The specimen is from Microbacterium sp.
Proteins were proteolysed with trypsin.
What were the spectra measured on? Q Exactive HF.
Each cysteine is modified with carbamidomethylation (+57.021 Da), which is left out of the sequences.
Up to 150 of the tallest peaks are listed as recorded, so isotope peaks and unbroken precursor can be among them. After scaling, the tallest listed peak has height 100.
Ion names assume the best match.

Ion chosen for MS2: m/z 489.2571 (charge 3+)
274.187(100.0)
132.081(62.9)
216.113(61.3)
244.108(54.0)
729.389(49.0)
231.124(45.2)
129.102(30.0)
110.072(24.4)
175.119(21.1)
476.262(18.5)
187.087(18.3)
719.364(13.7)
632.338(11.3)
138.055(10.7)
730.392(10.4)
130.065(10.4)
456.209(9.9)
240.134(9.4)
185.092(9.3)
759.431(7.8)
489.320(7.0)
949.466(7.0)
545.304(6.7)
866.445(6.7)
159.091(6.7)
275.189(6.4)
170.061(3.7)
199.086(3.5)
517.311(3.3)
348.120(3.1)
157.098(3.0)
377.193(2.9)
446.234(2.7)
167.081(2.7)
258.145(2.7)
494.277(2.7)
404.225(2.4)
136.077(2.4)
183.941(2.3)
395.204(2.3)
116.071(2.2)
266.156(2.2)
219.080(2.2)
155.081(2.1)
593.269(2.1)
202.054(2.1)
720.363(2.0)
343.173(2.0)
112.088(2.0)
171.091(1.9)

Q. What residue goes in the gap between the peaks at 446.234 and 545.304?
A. The match is valine (V): gap 99.070, residue mass 99.068.

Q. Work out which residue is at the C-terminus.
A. Arginine (R)

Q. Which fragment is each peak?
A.
mz,ion
110.072,immonium H
112.088,immonium R-17
129.102,internal VG-28
157.098,internal VG
159.091,immonium W
167.081,internal PS-18
175.119,y(1)
185.092,internal PS
216.113,a(2)
240.134,internal EK-18
244.108,b(2)
258.145,internal EK
274.187,y(2)
275.189,y(2) isotope
343.173,b(3)
377.193,internal EKH-18
395.204,internal EKH
446.234,y(4)
456.209,internal PSVGD
545.304,y(5)
632.338,y(6)
719.364,b(6)-18
720.363,b(6)-18 isotope
729.389,y(7)
730.392,y(7) isotope
866.445,y(8)

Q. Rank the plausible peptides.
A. GWVEKHPSVGDVR (99%)

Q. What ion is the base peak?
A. m/z: 274.187 | Ion: y(2) | Description: the last 2 residues (VR), charge 1+